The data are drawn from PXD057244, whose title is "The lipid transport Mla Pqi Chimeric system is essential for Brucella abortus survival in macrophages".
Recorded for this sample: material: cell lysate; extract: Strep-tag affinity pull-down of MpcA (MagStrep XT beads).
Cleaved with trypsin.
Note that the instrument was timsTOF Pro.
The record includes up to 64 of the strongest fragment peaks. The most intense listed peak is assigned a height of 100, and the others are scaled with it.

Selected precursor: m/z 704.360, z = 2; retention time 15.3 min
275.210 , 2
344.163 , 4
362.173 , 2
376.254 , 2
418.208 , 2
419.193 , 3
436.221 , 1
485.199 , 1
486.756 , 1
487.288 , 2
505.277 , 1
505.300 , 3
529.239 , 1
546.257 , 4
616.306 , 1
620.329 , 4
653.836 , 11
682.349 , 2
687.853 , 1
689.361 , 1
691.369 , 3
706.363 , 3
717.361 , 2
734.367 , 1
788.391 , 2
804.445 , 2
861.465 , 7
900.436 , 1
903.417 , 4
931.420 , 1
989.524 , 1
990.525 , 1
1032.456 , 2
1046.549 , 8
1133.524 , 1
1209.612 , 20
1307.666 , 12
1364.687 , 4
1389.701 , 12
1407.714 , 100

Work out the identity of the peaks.
mz,ion
275.210,y2 +KK
376.254,y3 +T
505.300,y4 +E
620.329,y5 +D
691.369,y6 +A
804.445,y7 +L
861.465,y8 +G
989.524,y9 +Q
1046.549,y10 +G
1209.612,y11 +Y
653.836,y12++ +P
362.173,b3 +TPY
419.193,b4 +G
717.361,b7 +QGL
788.391,b8 +A
903.417,b9 +D
1032.456,b10 +E
1133.524,b11 +T
487.288,y4-H2O
486.756,y9-NH3++
344.163,b3-H2O
529.239,b5-H2O
689.361,a7
1407.714,prec
616.306,PYGQGL internal
990.525,y9 M+1

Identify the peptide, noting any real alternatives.
TPYGQGLADETKK
Chance of being right: 0.99

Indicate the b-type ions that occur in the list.
b3, b4, b7, b8, b9, b10 and b11.

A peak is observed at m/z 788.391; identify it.
m/z: 788.391 | Ion: b8 | Description: the first 8 residues (TPYGQGLA), charge 1+

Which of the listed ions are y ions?
y2, y3, y4, y5, y6, y7, y8, y9, y10, y11 and y12.

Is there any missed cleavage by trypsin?
n = 1; after K12.